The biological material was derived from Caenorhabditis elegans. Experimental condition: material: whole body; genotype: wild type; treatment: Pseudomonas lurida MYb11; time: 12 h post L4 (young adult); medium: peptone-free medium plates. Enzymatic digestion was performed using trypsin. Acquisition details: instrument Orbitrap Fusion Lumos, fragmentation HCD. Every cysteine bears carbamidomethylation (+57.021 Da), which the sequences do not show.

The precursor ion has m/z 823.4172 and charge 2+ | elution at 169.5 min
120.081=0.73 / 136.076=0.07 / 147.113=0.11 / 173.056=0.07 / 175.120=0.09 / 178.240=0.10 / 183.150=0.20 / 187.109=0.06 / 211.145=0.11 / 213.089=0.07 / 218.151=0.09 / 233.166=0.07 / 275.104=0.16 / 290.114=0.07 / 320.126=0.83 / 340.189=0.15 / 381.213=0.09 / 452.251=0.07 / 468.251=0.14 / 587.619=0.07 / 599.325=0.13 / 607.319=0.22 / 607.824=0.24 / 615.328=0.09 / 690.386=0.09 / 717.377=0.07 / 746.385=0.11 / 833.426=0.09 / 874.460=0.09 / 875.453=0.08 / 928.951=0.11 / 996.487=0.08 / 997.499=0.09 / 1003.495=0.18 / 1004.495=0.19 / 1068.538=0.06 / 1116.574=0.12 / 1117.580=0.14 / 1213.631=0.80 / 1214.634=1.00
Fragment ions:
147.113 → y1 +K
218.151 → y2 +A
381.213 → y3 +Y
452.251 → y4 +A
599.325 → y5 +F
746.385 → y6 +F
874.460 → y7 +Q
1003.495 → y8 +E
1116.574 → y9 +L
1213.631 → y10 +P
607.319 → y10^2+
173.056 → b2 +DG
320.126 → b3 +F
183.150 → IP-CO internal
211.145 → IP internal
340.189 → PLE internal
468.251 → PLEQ internal
120.081 → immonium F
136.076 → immonium Y
607.824 → y10^2+ isotope
1004.495 → y8 isotope
1117.580 → y9 isotope
1214.634 → y10 isotope
Likeliest peptide: DGFIPLEQFFAYAK (0.99)
Formula: C81H112N16O21; Theoretical neutral mass: 1644.8188 Da; Intensity explained: 80%; Source protein: Histidine phosphatase family protein (acp-6, Q9GUF2); Protein positions: 354-367; Precursor neutral mass: 1644.820 Da; Residues whose order the peaks leave open: D1-G2